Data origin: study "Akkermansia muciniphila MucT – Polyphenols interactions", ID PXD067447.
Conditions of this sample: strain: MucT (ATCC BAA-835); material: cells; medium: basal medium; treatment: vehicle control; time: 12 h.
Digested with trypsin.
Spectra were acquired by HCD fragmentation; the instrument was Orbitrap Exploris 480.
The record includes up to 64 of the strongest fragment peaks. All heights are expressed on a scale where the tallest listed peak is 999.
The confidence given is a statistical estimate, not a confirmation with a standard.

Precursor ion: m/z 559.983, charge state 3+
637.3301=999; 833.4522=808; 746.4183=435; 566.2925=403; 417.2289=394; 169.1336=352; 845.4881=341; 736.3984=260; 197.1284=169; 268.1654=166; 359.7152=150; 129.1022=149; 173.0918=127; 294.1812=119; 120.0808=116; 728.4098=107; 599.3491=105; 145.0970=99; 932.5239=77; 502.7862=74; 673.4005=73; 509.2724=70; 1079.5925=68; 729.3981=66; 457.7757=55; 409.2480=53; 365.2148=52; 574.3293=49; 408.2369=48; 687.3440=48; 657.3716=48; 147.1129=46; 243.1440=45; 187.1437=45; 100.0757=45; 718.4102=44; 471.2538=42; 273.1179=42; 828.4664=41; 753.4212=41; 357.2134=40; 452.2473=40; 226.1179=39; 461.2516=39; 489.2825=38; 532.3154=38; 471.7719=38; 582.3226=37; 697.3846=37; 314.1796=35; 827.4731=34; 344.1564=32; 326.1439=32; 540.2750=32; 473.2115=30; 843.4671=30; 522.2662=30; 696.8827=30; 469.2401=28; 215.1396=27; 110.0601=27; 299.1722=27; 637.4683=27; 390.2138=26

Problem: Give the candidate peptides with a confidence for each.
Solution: ATIANKFVPVAGGSAFK (0.99)

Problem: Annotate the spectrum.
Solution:
120.0808: imm. F
129.1022: y1-18
145.0970: a2
147.1129: y1
169.1336: int VP-28
173.0918: b2
187.1437: int TI-28
197.1284: int VP
215.1396: int TI
243.1440: int NK
268.1654: b3-18
273.1179: int AGGS
294.1812: y2
299.1722: int IAN
314.1796: int ANK
357.2134: b4
365.2148: y3
390.2138: int NKF
417.2289: y9^2
452.2473: y4
461.2516: int ANKF
469.2401: int PVAGGS
471.2538: b5
471.7719: b9^2
489.2825: int NKFV
509.2724: y5
566.2925: y6
582.3226: b6-17
599.3491: b6
637.3301: y7
657.3716: b14^2
696.8827: y14^2
697.3846: y14^2 iso1
728.4098: b7-18
729.3981: b7-17
736.3984: y8
746.4183: b7
753.4212: y15^2
827.4731: b8-18
828.4664: b8-17
833.4522: y9
845.4881: b8
932.5239: y10
1079.5925: y11

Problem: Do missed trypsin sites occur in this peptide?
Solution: Yes, 1; the enzyme did not cut after K6.